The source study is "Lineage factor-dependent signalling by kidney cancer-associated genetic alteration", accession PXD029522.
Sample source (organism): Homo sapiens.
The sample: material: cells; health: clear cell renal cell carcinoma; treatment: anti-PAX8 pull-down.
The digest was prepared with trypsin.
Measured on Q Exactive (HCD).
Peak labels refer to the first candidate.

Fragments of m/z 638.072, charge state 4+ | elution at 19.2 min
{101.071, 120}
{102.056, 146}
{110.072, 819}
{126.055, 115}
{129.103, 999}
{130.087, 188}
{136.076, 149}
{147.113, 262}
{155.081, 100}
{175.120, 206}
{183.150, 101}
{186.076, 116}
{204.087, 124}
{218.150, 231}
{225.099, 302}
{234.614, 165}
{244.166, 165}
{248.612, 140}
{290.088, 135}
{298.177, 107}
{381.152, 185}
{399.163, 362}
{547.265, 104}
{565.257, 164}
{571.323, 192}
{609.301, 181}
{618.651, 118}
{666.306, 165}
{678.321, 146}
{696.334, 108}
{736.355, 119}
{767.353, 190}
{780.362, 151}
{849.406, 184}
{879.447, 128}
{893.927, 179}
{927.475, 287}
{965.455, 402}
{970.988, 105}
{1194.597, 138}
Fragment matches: 102.056 is imm E, 110.072 is imm H, 155.081 is int. PG, 175.120 is y1, 225.099 is b2, 248.612 is b5 2+, 298.177 is int. SPL, 381.152 is b4-H2O, 399.163 is b4, 547.265 is int. PGGPTH, 565.257 is y5, 609.301 is b6, 618.651 is y18 3+, 666.306 is y6, 678.321 is b7-H2O, 696.334 is b7, 767.353 is y7, 927.475 is y18 2+, 965.455 is y9, 970.988 is y19 2+, 1194.597 is y11
Sequence: HSSSPLSPGGPTHLTKPTTTSSSER
Probability correct: 90%
Elemental formula: C106H173N33O40 | Calculated mass: 2548.2518 Da | Matched intensity: 54% | Bond coverage: 11 of 24 | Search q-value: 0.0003 | Neutral mass: 2548.259 Da | Order taken from the database: H1-S2, P8-L14, T15-K16, P17-T18, S21-E24